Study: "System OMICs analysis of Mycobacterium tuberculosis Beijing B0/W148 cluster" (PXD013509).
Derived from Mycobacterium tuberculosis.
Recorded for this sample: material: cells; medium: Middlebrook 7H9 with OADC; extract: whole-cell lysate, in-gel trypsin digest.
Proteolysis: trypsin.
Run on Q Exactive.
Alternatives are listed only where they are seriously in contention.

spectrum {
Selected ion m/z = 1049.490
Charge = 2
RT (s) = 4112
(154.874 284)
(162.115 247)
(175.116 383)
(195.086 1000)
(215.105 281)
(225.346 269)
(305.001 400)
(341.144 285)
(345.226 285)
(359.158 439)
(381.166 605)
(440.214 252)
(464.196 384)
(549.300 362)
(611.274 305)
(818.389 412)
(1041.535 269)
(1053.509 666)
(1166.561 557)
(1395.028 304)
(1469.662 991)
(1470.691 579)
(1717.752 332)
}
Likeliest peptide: HGWTFPYLYDETQDVAR 0.90
Modifications: none
Share of listed intensity explained: 47%
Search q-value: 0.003
Neutral mass: 2096.965 Da
Order not shown by the fragments: H1-G2, T4-F5, P6-D10, E11-D14, V15-A16
Ions assigned: 175.116 y1+ +R; 345.226 y3+ +VA; 818.389 y7+; 1469.662 y12+; 195.086 b2+ +HG; 381.166 b3+ +W; 464.196 b4-H2O+; 611.274 b5-H2O+; 440.214 internal-YLY